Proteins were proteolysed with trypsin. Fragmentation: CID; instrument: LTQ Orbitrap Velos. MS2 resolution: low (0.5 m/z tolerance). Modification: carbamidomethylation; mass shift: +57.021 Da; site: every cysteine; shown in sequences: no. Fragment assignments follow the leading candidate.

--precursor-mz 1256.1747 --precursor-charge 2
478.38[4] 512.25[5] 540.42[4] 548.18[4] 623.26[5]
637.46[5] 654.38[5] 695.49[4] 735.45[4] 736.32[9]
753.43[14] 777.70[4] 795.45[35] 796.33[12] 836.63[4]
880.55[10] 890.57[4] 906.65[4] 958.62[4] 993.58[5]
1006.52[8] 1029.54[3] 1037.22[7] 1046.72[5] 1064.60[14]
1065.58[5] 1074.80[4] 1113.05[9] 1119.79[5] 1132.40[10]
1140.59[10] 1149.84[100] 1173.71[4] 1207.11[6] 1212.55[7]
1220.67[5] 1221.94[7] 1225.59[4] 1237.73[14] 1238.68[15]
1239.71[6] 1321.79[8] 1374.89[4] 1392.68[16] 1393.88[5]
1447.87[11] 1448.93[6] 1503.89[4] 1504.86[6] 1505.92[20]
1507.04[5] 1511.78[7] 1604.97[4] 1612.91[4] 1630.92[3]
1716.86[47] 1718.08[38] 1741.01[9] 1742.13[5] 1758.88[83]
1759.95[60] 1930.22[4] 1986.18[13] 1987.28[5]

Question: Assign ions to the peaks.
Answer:
- 478.38: y4
- 795.45: y7
- 1064.60: y10
- 1220.67: y11
- 1321.79: y12
- 1392.68: y13
- 1505.92: y14
- 1604.97: y15
- 1758.88: y17
- 1986.18: y20
- 993.58: y20++
- 1037.22: y21++
- 1149.84: y23++
- 753.43: b8
- 1006.52: b11
- 1119.79: b12
- 1447.87: b15
- 1716.86: b18
- 1374.89: y13-H2O
- 1741.01: y17-H2O
- 1140.59: y23-H2O++
- 623.26: b7-NH3
- 735.45: b8-H2O
- 736.32: b8-NH3
- 890.57: b10-NH3
- 1173.71: b13-NH3
- 796.33: y7 iso1
- 1065.58: y10 iso1
- 1393.88: y13 iso1
- 1448.93: b15 iso1
- 1507.04: y14 iso1
- 1742.13: y17-H2O iso1
- 1759.95: y17 iso1
- 1987.28: y20 iso1

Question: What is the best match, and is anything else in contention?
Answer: VNPQSGGLPGVLATRPGDFGLTETK, probability 0.99